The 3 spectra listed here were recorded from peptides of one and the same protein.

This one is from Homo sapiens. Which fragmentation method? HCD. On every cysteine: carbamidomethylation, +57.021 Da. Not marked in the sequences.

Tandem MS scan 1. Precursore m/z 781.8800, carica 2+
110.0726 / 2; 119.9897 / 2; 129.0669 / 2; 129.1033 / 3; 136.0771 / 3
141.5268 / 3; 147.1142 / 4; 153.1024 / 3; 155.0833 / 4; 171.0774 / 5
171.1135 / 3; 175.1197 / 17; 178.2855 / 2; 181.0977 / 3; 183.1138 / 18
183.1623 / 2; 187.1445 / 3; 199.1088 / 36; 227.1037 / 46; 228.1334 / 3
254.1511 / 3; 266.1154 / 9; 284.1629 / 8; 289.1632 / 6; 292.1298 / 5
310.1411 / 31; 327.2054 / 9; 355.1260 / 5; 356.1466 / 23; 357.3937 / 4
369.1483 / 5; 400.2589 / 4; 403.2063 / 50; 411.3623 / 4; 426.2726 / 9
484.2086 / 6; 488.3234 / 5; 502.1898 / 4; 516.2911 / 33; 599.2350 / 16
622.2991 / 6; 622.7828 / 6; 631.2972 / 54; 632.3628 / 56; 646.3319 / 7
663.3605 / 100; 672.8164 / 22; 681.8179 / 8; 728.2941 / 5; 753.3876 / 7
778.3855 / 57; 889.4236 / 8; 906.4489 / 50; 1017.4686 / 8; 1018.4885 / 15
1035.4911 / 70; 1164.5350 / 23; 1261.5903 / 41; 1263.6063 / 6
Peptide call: ISTPEEQDFINNR
Chance of being right: 99%
Annotation:
ion	m/z
TP-CO internal	171.1135
y1+	175.1197
TP-H2O internal	181.0977
b2-H2O+	183.1138
TP internal	199.1088
PE internal	227.1037
IN internal	228.1334
b3-H2O+	284.1629
y2+	289.1632
PEE internal	356.1466
y3+	403.2063
PEEQ internal	484.2086
y4+	516.2911
PEEQD internal	599.2350
y10-NH3++	622.7828
y10++	631.2972
y5-NH3+	646.3319
y5+	663.3605
y11-H2O++	672.8164
y11++	681.8179
y6+	778.3855
y7-NH3+	889.4236
y7+	906.4489
y8+	1035.4911
y9+	1164.5350
y10+	1261.5903

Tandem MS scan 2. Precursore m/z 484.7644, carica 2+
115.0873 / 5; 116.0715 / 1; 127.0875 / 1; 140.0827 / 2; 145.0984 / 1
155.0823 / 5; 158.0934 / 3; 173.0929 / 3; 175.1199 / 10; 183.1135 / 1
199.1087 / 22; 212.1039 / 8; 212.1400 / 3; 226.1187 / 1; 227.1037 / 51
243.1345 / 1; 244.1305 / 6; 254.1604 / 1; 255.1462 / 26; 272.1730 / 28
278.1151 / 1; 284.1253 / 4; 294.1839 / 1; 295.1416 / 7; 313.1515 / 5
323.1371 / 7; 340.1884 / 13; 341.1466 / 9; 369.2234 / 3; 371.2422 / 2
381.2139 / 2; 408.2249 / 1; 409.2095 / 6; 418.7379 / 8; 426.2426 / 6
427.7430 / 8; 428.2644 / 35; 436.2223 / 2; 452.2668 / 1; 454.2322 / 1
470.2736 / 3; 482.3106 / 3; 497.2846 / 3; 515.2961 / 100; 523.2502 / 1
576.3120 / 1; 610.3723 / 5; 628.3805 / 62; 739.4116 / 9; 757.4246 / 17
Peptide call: GGPELSGVPR
Chance of being right: 99%
Annotation:
ion	m/z
GP-CO internal	127.0875
GP internal	155.0823
y1-NH3+	158.0934
y1+	175.1199
PE-CO internal	199.1087
b3+	212.1039
SGV-H2O internal	226.1187
PE internal	227.1037
EL internal	243.1345
SGV internal	244.1305
y2-H2O+	254.1604
y2-NH3+	255.1462
y2+	272.1730
GPE internal	284.1253
a4+	313.1515
b4-H2O+	323.1371
PEL internal	340.1884
b4+	341.1466
y3+	371.2422
y8-H2O++	418.7379
y8++	427.7430
y4+	428.2644
b5-H2O+	436.2223
b5+	454.2322
y5-H2O+	497.2846
y5+	515.2961
b6-H2O+	523.2502
y6-H2O+	610.3723
y6+	628.3805
y7-H2O+	739.4116
y7+	757.4246

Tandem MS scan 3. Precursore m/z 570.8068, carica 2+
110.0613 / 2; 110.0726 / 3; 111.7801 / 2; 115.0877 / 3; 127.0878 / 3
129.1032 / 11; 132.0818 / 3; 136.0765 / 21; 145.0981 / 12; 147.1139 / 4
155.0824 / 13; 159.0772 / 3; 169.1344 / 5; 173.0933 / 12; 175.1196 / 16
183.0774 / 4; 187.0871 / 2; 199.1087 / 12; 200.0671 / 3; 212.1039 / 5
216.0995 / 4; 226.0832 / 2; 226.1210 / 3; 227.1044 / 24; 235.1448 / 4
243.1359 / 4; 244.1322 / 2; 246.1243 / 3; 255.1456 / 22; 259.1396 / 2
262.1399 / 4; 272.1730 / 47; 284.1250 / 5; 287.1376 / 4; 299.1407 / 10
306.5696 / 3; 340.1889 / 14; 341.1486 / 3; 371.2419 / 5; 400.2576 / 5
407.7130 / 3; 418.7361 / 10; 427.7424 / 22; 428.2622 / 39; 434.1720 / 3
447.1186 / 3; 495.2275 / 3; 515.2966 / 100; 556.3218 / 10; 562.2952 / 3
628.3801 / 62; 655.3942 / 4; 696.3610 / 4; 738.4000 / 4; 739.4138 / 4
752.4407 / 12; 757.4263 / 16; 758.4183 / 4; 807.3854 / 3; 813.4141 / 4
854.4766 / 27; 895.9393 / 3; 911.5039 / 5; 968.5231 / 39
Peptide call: ATGGPELSGVPR
Chance of being right: 99%
Annotation:
ion	m/z
a2+	145.0981
b2-H2O+	155.0824
TG internal	159.0772
b2+	173.0933
y1+	175.1196
PE-CO internal	199.1087
b3-H2O+	212.1039
TGG internal	216.0995
SGV-H2O internal	226.1210
PE internal	227.1044
EL internal	243.1359
SGV internal	244.1322
y2-NH3+	255.1456
a4+	259.1396
y2+	272.1730
GPE internal	284.1250
b4+	287.1376
PEL internal	340.1889
GGPE internal	341.1486
y3+	371.2419
y8-H2O++	418.7361
y8++	427.7424
y4+	428.2622
b6-H2O+	495.2275
y5+	515.2966
prec-NH3++	562.2952
y6+	628.3801
y7-H2O+	739.4138
y7+	757.4263
y8+	854.4766
y9+	911.5039
y10+	968.5231

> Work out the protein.
Brevican core protein (BCAN, Q96GW7).

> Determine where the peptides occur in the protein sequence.
ATGGPELSGVPR (568-579), GGPELSGVPR (570-579), ISTPEEQDFINNR (726-738).

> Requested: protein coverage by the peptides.
25 of 911 residues; coverage 3%.